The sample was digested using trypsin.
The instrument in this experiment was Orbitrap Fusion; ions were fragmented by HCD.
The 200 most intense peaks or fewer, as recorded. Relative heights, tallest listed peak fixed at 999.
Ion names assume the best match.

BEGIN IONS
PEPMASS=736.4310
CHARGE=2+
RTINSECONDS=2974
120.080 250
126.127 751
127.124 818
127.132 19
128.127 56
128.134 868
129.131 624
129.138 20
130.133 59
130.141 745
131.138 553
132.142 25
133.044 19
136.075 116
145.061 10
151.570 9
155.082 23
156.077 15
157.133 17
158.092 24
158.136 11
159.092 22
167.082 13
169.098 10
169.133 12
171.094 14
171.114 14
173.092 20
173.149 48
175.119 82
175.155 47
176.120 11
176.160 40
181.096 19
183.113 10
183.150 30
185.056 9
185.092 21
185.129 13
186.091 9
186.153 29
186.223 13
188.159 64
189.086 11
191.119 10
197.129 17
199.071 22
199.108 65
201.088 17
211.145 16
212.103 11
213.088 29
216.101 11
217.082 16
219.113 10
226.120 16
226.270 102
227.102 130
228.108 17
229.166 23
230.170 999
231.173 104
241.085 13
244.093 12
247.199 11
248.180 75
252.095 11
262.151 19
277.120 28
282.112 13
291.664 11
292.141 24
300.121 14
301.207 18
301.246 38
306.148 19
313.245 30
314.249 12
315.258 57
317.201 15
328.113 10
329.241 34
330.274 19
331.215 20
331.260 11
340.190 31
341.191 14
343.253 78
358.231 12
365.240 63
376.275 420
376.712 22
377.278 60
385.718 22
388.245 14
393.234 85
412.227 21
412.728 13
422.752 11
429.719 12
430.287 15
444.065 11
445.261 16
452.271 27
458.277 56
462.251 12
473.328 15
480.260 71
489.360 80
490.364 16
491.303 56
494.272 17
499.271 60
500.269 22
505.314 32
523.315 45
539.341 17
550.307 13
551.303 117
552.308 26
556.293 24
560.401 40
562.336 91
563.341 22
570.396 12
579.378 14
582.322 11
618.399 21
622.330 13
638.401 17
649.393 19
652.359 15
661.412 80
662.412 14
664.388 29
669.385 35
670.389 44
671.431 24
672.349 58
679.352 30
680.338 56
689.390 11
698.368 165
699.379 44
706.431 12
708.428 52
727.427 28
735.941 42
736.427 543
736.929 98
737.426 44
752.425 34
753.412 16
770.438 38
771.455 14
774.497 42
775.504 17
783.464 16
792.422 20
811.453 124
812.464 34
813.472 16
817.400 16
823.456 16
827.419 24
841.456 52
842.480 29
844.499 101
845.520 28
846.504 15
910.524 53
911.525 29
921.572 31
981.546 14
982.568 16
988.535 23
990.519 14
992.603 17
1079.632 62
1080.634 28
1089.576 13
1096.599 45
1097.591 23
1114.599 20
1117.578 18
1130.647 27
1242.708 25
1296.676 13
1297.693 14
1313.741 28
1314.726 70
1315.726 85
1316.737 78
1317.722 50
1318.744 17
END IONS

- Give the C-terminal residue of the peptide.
  Residue: lysine (K).

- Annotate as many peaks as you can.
  376.275,y1
491.303,y2
562.336,y3
661.412,y4
774.497,y5
921.572,y6
992.603,y7
1079.632,y8
393.234,b1
480.260,b2
551.303,b3
698.368,b4
811.453,b5
910.524,b6
981.546,b7
1096.599,b8
462.251,b2-H2O
365.240,a1
452.271,a2
523.315,a3
783.464,a5
727.427,prec-H2O++
736.427,prec++
120.080,Imm-F
136.075,Imm-Y
230.170,whole tag
126.127,reporter ion
127.124,reporter ion
127.132,reporter ion
128.127,reporter ion
128.134,reporter ion
129.131,reporter ion
129.138,reporter ion
130.133,reporter ion
130.141,reporter ion
131.138,reporter ion
132.142,reporter ion isotope
231.173,whole tag isotope
377.278,y1 isotope
552.308,b3 isotope
563.341,y3 isotope
662.412,y4 isotope
736.929,prec++ isotope
737.426,prec++ 2nd isotope
775.504,y5 isotope
812.464,b5 isotope
813.472,b5 2nd isotope
911.525,b6 isotope
1080.634,y8 isotope

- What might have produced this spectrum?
  * (+229.16)-YSAFLVADK(+229.16) (high)